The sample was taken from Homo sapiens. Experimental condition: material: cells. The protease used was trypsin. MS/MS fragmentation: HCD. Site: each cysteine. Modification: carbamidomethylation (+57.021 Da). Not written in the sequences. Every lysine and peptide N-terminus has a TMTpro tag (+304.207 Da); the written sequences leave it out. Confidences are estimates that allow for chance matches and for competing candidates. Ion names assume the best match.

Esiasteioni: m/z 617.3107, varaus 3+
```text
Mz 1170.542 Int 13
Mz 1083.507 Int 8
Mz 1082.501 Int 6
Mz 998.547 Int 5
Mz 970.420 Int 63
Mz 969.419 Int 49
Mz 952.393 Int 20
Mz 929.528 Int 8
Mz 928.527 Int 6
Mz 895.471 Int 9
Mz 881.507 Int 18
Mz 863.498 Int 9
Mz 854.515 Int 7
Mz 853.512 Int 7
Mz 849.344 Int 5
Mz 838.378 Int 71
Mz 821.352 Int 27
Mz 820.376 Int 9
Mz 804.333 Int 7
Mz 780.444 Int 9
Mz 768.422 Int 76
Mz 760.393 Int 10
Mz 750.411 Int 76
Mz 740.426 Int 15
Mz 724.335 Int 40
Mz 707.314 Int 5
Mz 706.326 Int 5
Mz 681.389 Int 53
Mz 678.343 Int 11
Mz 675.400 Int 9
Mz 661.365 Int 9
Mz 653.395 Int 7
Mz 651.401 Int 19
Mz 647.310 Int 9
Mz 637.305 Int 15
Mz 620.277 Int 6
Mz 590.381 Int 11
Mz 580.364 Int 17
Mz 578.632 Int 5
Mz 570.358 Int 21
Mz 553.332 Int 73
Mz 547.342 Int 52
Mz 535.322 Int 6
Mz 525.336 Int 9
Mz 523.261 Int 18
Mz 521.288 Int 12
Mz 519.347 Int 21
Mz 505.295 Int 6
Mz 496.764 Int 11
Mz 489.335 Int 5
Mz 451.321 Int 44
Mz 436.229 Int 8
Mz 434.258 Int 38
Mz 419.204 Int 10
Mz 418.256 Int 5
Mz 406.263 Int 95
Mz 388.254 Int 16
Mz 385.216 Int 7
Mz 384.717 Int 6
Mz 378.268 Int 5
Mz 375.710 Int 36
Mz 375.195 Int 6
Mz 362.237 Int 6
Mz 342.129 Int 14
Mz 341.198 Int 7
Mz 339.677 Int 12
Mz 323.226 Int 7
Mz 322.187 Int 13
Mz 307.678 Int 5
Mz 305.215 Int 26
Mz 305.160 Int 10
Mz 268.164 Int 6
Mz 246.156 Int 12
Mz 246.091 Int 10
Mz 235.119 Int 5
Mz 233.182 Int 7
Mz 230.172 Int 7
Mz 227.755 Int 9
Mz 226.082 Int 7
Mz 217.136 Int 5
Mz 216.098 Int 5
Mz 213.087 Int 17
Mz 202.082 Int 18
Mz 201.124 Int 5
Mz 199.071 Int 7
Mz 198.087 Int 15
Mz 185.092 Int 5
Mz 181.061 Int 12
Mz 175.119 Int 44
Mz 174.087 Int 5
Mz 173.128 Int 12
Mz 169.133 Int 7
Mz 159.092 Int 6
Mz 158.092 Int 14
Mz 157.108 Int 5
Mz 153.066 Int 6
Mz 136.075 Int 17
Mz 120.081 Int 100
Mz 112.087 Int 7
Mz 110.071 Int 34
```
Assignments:
120.081  imm(F)
406.263  b1
750.411  b4-H2O
768.422  b4
553.332  b2
838.378  y7
681.389  b3
969.419  y8
175.119  y1
724.335  y6
821.352  y7-NH3
305.215  intact tag
952.393  y8-NH3
881.507  b5
523.261  y4
202.082  int NS
637.305  y5
198.087  int QS-H2O
740.426  a4
158.092  y1-NH3
322.187  y2
173.128  int SL-CO
246.091  int MN
305.160  y2-NH3
419.204  y3-NH3
820.376  y7-H2O
525.336  a2
863.498  b5-H2O
436.229  y3
653.395  a3
854.515  a5 iso1
112.087  imm(R-NH3)
853.512  a5
620.277  y5-NH3
535.322  b2-H2O
1082.501  y9
378.268  a1
201.124  int SL
174.087  int NS-CO
216.098  int QS
707.314  y6-NH3
157.108  y1-H2O
706.326  y6-H2O
Peptide call: TFQSLMNSNSNFR 99%
Chemical formula: C73[13C]7H125N21[15N]2O25S; Cleavages seen: 12 of 12; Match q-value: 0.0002; From protein: Rho guanine nucleotide exchange factor 5 (ARHGEF5, Q12774); Residues: 1277-1289; Taxon: Homo sapiens; Precursor neutral mass: 1848.910 Da